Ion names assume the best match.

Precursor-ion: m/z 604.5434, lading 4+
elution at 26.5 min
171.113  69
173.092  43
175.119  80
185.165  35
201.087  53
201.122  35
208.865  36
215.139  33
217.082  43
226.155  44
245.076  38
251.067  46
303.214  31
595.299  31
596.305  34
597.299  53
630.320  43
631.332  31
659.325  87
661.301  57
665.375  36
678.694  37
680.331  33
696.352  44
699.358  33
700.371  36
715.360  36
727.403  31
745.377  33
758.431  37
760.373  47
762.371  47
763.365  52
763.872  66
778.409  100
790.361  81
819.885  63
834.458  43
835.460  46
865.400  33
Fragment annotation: [(778.409, "y7"), (596.305, "y11++"), (659.325, "b6"), (790.361, "b7"), (631.332, "a6"), (762.371, "a7")]
Match: YRPAGNMVGDYAENVPKGSFDK
Probability: 60%
Runners-up: other (confidence 40%)

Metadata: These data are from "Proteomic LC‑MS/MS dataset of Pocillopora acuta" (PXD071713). The analysed material came from Pocillopora acuta. The sample: material: whole larvae (pool of 10); time: planula larva. The digest was prepared with trypsin. Instrument used: Q Exactive HF. Fragmentation used: HCD.